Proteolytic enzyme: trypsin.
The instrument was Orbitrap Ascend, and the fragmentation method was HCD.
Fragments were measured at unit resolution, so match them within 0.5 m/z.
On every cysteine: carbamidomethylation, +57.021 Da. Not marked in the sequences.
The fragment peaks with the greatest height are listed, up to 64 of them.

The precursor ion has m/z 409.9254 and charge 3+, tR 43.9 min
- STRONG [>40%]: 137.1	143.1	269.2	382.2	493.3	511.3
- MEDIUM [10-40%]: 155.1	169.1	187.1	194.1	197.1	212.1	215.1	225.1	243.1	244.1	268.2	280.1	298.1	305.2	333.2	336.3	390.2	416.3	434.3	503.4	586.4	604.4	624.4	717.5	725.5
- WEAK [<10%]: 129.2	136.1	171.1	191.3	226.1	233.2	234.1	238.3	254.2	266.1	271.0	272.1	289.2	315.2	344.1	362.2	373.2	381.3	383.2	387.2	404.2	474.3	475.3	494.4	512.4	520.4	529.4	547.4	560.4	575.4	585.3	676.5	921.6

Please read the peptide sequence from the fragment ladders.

The 3+ precursor at m/z 409.9254 corresponds to a neutral mass of 1226.754 Da.

Start at 19.018 (water plus a proton) and follow the y series from the C-terminus:
y? 155.1: +136.1 = an unassigned stretch
y? 212.1: +57.0 = G
y? 269.2: +57.1 = G
y? 382.2: +113.0 = L/I
y? 511.3: +129.1 = E
y? 624.4: +113.1 = L/I
y? 725.5: +101.1 = T
y? 921.6: +196.1 = possibly P + V
From the final y ion to the full peptide (MH+): 306.2 = an unassigned stretch

b fragments, read from the N-terminus, starting with one proton (1.007):
b2 171.1: +170.1 = possibly A + V, or G + L/I
b? 404.2: +233.1 = an unassigned stretch
b? 503.4: +99.2 = V
b? 604.4: +101.0 = T
b? 717.5: +113.1 = L/I

The complement of y 921.6 lies 136.1 from b 171.1: an unassigned stretch
The complement of y 921.6 lies 97.0 from b 404.2: P

Partial sequence: {170.1}{136.1}PVTLELGG{136.1}. L = Leu or Ile.

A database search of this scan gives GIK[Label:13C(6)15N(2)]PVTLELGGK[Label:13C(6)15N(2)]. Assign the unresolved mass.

170.1 = GI (calculated 170.106)
136.1 = K[Label:13C(6)15N(2)] (calculated 136.109)
136.1 = K[Label:13C(6)15N(2)] (calculated 136.109)
The peptide's calculated mass is 1226.757 Da.

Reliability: 0.99
Fragment ions: [(137.1, "y1-H2O"), (143.1, "a2"), (155.1, "y1"), (171.1, "b2"), (194.1, "y2-H2O"), (212.1, "y2"), (269.2, "y3"), (289.2, "b3-H2O"), (382.2, "y4"), (383.2, "y4 13C"), (387.2, "b4-NH3"), (404.2, "b4"), (475.3, "a5"), (493.3, "y5-H2O"), (503.4, "b5"), (511.3, "y5"), (512.4, "y5 13C"), (520.4, "y10-H2O^2"), (529.4, "y10^2"), (604.4, "b6"), (624.4, "y6"), (717.5, "b7"), (725.5, "y7"), (921.6, "y9")]